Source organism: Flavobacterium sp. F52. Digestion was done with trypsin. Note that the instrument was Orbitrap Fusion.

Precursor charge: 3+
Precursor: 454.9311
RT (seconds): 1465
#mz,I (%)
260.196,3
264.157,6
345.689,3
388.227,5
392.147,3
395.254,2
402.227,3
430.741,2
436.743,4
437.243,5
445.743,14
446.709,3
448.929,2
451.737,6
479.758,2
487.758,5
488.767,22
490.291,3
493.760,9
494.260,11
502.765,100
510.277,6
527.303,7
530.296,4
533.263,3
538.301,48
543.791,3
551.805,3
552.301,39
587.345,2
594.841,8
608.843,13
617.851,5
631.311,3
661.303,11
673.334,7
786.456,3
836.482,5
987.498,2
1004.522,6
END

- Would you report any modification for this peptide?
  No.

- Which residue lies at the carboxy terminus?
  K = lysine.

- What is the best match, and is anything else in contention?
  RRVDYLSNVLK (99%)

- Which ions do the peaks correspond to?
  y2 260.196
y7 836.482
b4 527.303
b4++ 264.157
b5++ 345.689
b6++ 402.227
b7++ 445.743
b8 1004.522
b8++ 502.765
b9++ 552.301
b10++ 608.843
y10-H2O++ 594.841
b3-NH3 395.254
b4-NH3 510.277
b5-NH3 673.334
b7-H2O++ 436.743
b8-NH3 987.498
b8-H2O++ 493.760
b8-NH3++ 494.260
b9-NH3++ 543.791
prec-H2O+++ 448.929

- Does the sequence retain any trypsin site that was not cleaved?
  2, on the C-terminal side of R1 and R2.

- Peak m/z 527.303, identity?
  m/z 527.303, ion b4, the first 4 residues (RRVD), charge 1+.

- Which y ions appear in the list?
  y2 and y7.